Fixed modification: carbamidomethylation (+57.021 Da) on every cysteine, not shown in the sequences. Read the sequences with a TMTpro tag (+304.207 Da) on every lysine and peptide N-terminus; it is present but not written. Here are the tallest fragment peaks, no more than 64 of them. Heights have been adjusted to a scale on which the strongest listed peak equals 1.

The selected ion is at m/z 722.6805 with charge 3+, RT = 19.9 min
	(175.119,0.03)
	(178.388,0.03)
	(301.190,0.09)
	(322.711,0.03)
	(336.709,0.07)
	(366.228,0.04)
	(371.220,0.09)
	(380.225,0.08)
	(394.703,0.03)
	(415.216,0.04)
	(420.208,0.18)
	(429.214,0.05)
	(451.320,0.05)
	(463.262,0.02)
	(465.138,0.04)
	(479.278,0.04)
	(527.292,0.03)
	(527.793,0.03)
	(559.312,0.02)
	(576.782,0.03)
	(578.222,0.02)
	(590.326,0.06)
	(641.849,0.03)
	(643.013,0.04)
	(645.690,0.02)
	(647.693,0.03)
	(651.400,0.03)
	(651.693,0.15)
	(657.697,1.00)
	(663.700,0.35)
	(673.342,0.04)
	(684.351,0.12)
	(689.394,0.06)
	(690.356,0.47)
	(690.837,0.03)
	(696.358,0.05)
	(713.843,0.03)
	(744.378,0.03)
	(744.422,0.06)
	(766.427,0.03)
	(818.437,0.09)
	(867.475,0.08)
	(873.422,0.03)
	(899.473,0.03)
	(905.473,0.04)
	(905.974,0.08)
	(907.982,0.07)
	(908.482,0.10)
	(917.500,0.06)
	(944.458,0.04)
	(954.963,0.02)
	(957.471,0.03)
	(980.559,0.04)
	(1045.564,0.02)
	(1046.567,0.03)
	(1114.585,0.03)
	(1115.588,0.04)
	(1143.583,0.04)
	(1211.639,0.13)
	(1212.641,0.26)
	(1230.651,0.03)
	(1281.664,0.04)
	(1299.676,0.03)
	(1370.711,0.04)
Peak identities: 175.119 y1 +R, 590.326 y6, 689.394 y7 +V, 818.437 y8 +E, 917.500 y9 +V, 1045.564 y10 +Q, 429.214 b5²⁺, 1114.585 y11-H3PO4, 1211.639 y12-H3PO4, 301.190 b3-H3PO4²⁺, 336.709 b4-H3PO4²⁺, 380.225 b5-H3PO4²⁺, 420.208 b5-H2O²⁺, 415.216 int VEVS, 1115.588 y11-H3PO4 isotope
Top candidate: RAS[Phospho]ASPS[Phospho]QVEVSAVASR (0.70); or RAS[Phospho]AS[Phospho]PSQVEVSAVASR (0.25)
The site of the modification is ambiguous.
Protein match: Solute carrier organic anion transporter family member 4C1 (Slco4c1, Q8BGD4); Organism: Mus musculus; Neutral mass: 2165.020 Da

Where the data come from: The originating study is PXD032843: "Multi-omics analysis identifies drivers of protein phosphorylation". The sample comes from Mus musculus. The sample: strain: Collaborative Cross strains (mixed in multiplex); material: kidney; treatment: fasted 6 hours; extract: Fe-NTA phosphopeptide enrichment; multiplexed samples: male and female mice of 58 Collaborative Cross strains plus pooled reference. Digestion: trypsin. MS2 fragmentation method: HCD.